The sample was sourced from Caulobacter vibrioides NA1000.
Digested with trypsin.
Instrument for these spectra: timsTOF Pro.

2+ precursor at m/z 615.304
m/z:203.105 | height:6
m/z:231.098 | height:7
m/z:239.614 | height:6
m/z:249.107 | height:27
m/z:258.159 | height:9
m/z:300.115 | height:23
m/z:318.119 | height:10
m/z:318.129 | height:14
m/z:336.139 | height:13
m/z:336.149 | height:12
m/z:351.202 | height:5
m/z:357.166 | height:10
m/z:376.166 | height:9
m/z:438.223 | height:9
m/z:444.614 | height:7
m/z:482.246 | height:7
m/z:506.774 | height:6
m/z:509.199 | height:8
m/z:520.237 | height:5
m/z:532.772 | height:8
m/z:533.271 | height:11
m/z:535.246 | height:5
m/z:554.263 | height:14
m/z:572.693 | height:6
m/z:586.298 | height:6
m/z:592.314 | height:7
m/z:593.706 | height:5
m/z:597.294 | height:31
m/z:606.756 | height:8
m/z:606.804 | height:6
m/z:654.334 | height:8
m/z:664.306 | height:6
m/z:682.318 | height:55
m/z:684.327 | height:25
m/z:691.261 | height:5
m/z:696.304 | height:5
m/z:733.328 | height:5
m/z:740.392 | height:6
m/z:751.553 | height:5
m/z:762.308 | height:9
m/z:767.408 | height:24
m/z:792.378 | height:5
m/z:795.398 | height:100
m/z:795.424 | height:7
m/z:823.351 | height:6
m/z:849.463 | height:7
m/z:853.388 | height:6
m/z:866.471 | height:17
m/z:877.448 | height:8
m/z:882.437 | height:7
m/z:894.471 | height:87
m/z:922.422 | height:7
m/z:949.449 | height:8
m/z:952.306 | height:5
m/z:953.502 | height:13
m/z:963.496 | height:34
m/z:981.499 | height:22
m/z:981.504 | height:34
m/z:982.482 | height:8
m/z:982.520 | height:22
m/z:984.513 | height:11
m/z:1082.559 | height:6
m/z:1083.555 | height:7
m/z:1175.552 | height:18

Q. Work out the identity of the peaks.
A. 249.107 is y2 +TE, 336.139 is y3 +S, 554.263 is b4, 682.318 is b6 +GA, 795.398 is b7 +L, 894.471 is b8 +V, 981.504 is b9 +S, 1082.559 is b10 +T, 231.098 is y2-H2O, 318.129 is y3-H2O, 258.159 is b2-H2O, 664.306 is b6-H2O, 877.448 is b8-NH3, 963.496 is b9-H2O, 482.246 is b9-H2O^2, 532.772 is b10-H2O^2, 533.271 is b10-NH3^2, 767.408 is a7, 866.471 is a8, 953.502 is a9, 606.804 is parent-NH3^2, 1083.555 is b10 iso1

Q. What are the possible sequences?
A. KFYDGALVSTE
Reliability: near certain

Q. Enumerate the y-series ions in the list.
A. y2 and y3.

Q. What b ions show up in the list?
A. b4, b6, b7, b8, b9 and b10.

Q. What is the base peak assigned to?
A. The identity of the m/z 795.398 peak is b7: the first 7 residues (KFYDGAL), charge 1+.

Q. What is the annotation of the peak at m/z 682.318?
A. m/z 682.318 = b6; the first 6 residues (KFYDGA), charge 1+.